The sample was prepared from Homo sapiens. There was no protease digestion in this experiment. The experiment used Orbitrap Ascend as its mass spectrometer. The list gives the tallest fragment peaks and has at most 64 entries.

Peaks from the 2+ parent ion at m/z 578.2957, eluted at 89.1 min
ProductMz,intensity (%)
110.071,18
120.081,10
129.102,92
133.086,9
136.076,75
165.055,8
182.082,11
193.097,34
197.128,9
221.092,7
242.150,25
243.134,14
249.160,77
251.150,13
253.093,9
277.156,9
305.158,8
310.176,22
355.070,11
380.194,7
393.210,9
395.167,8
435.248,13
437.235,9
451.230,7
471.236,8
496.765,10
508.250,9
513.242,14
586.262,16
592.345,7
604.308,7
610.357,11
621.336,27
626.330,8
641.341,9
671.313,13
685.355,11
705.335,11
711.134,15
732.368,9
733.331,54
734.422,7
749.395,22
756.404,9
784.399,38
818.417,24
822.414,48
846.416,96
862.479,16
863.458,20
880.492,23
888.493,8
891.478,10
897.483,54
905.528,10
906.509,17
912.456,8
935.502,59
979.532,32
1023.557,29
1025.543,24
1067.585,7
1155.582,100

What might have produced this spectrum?
GYLHDFLKY, 99%

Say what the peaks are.
immonium H 110.07
immonium F 120.08
immonium Y 136.08
y1 182.08
a2 193.10
b2 221.09
y4-17^2 277.16
y2 310.18
b4 471.24
b5 586.26
y5 685.36
a6 705.34
b6 733.33
a7 818.42
y6 822.41
b7 846.42
y7 935.50
precursor 1155.58

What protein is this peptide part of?
Mortality factor 4-like protein 2 (MORF4L2, Q15014), residues 254 to 262.